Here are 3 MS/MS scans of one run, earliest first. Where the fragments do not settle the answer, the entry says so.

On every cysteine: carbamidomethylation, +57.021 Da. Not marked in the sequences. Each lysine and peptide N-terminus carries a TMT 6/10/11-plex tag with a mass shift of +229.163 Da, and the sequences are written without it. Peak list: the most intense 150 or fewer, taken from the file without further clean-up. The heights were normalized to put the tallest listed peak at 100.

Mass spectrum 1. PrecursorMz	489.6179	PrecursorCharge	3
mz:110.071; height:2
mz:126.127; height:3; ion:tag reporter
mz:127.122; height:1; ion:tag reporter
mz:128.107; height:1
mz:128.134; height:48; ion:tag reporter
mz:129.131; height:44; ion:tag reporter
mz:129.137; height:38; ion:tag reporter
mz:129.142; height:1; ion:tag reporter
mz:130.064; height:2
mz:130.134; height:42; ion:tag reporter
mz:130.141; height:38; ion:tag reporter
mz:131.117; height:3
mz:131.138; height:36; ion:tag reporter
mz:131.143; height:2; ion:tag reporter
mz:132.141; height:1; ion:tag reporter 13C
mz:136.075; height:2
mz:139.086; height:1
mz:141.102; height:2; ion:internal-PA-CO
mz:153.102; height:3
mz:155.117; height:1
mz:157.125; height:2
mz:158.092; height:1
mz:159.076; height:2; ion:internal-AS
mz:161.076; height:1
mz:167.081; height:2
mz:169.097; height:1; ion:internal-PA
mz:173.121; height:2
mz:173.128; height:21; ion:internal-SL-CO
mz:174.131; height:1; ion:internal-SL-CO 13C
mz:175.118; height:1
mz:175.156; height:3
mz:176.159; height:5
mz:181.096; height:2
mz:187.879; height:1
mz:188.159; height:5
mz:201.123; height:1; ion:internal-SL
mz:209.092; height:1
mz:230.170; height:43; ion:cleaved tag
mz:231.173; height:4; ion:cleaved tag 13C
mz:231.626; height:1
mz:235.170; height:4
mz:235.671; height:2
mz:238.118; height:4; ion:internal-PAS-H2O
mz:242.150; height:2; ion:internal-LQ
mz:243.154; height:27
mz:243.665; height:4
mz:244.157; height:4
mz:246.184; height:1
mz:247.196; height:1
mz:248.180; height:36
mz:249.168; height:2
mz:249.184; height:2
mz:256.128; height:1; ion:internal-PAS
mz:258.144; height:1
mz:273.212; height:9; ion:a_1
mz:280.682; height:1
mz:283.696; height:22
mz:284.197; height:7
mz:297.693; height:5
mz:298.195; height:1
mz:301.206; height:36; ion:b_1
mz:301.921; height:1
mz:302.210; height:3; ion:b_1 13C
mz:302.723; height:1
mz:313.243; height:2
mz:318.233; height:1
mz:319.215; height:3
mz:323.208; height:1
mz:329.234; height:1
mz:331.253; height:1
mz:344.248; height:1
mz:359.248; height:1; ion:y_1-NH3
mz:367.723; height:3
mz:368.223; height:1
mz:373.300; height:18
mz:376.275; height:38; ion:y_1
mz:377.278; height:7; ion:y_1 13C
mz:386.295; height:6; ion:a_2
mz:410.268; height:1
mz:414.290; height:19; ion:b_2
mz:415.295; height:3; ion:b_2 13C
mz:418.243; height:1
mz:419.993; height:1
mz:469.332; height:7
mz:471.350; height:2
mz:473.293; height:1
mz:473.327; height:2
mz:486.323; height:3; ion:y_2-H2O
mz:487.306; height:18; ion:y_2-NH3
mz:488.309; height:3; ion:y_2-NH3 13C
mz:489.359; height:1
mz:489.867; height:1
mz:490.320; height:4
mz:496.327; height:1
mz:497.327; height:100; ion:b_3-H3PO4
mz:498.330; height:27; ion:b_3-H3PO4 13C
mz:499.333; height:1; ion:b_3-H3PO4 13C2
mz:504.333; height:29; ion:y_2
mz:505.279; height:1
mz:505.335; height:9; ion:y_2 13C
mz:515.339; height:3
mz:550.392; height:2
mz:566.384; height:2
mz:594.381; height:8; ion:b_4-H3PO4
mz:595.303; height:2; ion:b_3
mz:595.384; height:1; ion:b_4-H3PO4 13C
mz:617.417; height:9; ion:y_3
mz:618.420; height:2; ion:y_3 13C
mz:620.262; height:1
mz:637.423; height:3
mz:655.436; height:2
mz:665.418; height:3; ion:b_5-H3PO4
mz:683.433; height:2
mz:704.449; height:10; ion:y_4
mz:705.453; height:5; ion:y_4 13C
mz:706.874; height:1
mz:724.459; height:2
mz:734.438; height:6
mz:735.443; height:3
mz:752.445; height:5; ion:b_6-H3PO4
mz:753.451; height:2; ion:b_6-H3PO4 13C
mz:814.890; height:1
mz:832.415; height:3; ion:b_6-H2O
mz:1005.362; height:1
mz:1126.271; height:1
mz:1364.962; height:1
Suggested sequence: ALT[Phospho]PASLQK
Probability correct: 99%
Formula: C57[13C]8H114N13[15N]2O20P
Protein's organism: Homo sapiens

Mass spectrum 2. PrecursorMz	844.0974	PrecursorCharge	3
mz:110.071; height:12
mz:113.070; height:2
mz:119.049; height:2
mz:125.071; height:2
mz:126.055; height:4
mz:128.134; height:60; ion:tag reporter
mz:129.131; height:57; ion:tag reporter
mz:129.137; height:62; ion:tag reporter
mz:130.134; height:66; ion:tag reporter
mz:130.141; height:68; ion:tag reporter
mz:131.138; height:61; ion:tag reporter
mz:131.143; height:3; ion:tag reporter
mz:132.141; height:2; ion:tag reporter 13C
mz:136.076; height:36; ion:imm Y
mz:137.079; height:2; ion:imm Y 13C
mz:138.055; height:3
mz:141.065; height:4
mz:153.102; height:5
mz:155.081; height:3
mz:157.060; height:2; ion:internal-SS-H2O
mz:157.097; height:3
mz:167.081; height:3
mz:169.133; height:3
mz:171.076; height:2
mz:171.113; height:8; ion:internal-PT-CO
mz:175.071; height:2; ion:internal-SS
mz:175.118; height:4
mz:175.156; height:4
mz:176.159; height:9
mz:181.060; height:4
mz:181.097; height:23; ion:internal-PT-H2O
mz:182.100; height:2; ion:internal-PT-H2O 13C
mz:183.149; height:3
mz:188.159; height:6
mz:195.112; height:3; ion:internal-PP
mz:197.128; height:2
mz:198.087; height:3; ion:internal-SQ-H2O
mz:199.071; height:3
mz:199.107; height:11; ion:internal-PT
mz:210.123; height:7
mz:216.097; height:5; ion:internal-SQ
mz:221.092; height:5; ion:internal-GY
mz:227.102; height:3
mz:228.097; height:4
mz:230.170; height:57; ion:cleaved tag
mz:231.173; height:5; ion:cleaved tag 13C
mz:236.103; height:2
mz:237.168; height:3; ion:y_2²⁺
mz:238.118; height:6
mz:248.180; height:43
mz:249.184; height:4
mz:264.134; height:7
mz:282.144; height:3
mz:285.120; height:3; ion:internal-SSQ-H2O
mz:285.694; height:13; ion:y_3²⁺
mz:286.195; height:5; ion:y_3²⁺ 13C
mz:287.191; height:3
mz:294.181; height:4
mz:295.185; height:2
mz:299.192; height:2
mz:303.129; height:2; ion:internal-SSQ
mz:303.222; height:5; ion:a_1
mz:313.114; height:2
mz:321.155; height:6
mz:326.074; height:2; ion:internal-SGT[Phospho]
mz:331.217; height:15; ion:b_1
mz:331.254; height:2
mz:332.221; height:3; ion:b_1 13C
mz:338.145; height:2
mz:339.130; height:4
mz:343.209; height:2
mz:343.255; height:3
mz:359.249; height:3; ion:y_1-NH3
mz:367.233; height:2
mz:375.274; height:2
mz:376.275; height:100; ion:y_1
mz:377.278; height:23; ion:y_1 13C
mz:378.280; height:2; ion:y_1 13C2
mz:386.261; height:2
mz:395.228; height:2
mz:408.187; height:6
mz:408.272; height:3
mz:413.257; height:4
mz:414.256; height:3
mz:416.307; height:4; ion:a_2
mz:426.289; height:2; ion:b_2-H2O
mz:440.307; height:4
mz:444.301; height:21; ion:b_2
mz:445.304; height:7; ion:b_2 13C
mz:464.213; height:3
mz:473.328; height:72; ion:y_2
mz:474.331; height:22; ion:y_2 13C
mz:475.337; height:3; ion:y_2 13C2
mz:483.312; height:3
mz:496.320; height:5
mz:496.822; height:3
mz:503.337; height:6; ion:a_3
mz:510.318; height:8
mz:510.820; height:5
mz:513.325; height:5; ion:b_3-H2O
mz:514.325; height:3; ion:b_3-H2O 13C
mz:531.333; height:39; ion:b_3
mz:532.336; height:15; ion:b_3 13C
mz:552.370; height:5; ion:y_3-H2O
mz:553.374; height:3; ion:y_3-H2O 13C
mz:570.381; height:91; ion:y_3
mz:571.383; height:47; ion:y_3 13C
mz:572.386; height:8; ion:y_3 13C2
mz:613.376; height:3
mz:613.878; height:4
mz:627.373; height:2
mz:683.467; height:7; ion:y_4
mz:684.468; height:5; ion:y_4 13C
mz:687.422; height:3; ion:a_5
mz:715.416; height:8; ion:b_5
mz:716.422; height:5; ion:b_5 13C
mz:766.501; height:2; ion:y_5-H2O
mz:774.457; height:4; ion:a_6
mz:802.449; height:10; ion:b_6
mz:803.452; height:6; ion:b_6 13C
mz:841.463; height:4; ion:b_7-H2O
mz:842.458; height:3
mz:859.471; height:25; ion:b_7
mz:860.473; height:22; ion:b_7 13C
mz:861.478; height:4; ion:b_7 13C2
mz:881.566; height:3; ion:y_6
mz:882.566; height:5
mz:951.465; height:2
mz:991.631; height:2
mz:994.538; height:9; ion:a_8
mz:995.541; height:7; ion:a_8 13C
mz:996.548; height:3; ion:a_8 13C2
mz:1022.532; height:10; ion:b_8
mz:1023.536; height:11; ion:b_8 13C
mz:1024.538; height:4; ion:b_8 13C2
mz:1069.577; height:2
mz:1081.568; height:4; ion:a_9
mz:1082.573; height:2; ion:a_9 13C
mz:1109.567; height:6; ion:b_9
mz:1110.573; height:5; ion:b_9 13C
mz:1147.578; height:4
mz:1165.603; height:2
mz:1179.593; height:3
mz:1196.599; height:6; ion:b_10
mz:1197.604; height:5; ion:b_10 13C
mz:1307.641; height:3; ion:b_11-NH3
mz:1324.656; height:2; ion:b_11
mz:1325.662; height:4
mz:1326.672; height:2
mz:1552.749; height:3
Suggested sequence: TLSPSSGYSSQSGT[Phospho]PTLPPK
Probability correct: 70%
Lower-ranked matches: TLSPSSGYSSQS[Phospho]GTPTLPPK (prob. 25%)
The fragments leave the site open.
Protein's organism: Homo sapiens

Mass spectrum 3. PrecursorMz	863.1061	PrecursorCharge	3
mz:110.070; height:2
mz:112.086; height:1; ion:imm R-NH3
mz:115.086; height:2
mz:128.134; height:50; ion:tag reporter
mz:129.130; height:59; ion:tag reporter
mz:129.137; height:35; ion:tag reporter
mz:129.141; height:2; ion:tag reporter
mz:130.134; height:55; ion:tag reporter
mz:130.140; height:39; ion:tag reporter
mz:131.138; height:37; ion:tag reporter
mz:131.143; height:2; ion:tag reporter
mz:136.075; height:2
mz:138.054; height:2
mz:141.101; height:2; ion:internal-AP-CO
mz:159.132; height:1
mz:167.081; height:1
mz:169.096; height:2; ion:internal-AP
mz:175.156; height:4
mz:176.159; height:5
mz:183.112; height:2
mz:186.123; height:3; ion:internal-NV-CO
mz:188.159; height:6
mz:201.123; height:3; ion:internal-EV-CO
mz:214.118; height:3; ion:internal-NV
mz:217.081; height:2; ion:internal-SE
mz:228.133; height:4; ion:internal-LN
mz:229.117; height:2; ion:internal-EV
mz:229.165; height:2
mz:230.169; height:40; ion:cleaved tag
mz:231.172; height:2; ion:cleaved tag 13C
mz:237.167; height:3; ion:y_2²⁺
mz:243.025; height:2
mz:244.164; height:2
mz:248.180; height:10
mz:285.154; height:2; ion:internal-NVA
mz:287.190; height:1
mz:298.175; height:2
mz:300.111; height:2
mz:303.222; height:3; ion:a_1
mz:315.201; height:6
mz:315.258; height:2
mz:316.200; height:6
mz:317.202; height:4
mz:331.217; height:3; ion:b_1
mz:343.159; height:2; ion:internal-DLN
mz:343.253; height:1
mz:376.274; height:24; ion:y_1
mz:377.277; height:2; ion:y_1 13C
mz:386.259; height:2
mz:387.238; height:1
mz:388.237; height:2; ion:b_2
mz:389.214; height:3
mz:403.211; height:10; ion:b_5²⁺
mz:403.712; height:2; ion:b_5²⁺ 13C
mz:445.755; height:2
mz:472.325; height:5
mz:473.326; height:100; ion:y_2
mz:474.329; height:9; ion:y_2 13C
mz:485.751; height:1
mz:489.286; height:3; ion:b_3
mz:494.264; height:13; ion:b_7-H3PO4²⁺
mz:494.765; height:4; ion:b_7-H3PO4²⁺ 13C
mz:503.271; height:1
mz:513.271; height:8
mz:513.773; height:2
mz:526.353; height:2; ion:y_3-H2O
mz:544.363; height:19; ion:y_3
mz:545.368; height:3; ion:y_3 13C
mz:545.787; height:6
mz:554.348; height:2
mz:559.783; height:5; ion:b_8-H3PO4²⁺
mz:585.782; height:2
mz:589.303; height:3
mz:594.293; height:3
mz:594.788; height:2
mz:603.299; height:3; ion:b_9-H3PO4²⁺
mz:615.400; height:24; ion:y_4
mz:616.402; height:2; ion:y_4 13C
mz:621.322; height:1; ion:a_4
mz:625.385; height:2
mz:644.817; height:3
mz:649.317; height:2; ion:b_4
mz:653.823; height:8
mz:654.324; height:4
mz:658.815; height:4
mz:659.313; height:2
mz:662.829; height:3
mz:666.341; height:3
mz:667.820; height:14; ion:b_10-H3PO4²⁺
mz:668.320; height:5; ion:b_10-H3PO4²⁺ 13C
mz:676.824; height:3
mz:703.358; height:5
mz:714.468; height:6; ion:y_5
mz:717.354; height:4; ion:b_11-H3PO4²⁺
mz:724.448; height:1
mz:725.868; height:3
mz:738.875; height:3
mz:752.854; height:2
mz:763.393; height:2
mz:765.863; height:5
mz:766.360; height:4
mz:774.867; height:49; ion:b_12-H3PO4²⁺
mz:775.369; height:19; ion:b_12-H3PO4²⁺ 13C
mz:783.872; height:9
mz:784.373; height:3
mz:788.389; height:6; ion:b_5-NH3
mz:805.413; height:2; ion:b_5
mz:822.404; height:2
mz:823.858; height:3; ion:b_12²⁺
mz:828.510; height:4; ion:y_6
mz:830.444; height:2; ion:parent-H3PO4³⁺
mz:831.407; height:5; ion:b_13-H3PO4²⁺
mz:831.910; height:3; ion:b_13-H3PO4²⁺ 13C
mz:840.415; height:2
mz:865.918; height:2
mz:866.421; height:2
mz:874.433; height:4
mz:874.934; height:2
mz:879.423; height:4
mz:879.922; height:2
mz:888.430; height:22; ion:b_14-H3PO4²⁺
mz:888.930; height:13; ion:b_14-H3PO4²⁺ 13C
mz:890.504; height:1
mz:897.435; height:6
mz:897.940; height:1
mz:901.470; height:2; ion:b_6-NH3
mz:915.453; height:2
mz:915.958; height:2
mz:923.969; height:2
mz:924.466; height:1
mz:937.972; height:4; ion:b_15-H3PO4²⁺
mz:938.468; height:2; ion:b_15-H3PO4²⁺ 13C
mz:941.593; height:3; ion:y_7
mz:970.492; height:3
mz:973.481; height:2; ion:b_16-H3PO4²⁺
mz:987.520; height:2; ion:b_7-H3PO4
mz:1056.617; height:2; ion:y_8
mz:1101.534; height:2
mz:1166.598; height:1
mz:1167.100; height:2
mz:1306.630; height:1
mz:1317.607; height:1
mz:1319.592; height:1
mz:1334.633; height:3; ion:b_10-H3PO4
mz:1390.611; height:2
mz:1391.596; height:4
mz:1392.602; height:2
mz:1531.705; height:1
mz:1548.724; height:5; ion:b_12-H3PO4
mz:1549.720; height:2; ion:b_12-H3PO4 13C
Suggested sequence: TGTCRIS[Phospho]MSEVDLNVAAPK
Probability correct: 99%
Formula: C100[13C]8H186N27[15N]2O37PS2
Protein's organism: Homo sapiens

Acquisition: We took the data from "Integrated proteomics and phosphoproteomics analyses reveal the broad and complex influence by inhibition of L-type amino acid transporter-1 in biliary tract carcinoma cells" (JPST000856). Sample from Homo sapiens. The proteins were cleaved with trypsin. Acquisition instrument: Q Exactive.